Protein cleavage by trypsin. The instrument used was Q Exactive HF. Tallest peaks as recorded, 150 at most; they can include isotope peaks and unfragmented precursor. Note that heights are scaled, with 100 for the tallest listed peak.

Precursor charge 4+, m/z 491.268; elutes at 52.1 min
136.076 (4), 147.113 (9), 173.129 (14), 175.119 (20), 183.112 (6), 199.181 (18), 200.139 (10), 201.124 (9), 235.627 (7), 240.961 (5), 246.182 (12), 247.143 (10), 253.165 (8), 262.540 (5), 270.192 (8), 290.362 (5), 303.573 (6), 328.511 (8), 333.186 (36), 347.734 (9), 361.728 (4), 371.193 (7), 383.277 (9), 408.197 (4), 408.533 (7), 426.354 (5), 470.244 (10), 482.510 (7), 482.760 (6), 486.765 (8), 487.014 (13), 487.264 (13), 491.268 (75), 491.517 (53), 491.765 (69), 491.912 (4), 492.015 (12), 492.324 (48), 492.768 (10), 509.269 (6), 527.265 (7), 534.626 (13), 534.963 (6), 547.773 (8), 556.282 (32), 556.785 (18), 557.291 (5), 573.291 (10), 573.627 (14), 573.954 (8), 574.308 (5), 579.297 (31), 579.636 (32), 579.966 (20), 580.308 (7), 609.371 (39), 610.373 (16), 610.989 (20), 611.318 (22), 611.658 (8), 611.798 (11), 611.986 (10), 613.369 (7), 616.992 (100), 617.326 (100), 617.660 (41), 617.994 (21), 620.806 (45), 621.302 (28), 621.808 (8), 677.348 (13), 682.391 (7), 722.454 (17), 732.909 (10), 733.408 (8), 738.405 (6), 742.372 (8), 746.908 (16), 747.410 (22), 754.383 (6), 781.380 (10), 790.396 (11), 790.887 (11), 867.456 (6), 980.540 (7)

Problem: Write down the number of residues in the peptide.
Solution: 16 amino acid residues.

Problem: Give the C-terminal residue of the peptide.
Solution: Arginine, i.e. R.

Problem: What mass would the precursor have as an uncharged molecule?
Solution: Result 1961.043 Da; calc: (m/z − 1.00728) × 4.

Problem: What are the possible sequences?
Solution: {"LLRPELEELRNEHSAR": "firm"}

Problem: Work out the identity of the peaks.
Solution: y1+ (175.119); a2+ (199.181); y4++ (235.627); int LR (270.192); y3+ (333.186); b6++ (361.728); y9+++ (371.193); b3+ (383.277); y4+ (470.244); y8-H2O++ (482.760); prec-H2O++++ (486.765); prec-NH3++++ (487.014); prec-NH3++++ 13C (487.264); prec++++ (491.268); prec++++ 13C (491.517); prec++++ 13C2 (491.765); prec++++ 13C3 (492.015); y13+++ (527.265); y9-NH3++ (547.773); y9++ (556.282); y9++ 13C (556.785); y9++ 13C2 (557.291); y14+++ (579.297); y14+++ 13C (579.636); y14+++ 13C2 (579.966); b5+ (609.371); b5+ 13C (610.373); y10-H2O++ (611.798); y15+++ (616.992); y15+++ 13C (617.326); y15+++ 13C2 (617.660); y15+++ 13C3 (617.994); y10++ (620.806); y10++ 13C (621.302); y10++ 13C2 (621.808); y11++ (677.348); b11++ (682.391); b6+ (722.454); b12-NH3++ (738.405); b12++ (746.908); b12++ 13C (747.410); y13-H2O++ (781.380); y13++ (790.396); b8+ (980.540)

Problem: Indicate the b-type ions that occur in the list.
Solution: b3, b5, b6, b8, b11 and b12.

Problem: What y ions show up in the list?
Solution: y1, y3, y4, y9, y10, y11, y13, y14 and y15.

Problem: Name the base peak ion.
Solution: The peak at m/z 616.992 is y15+++: the last 15 residues (LRPELEELRNEHSAR), charge 3+.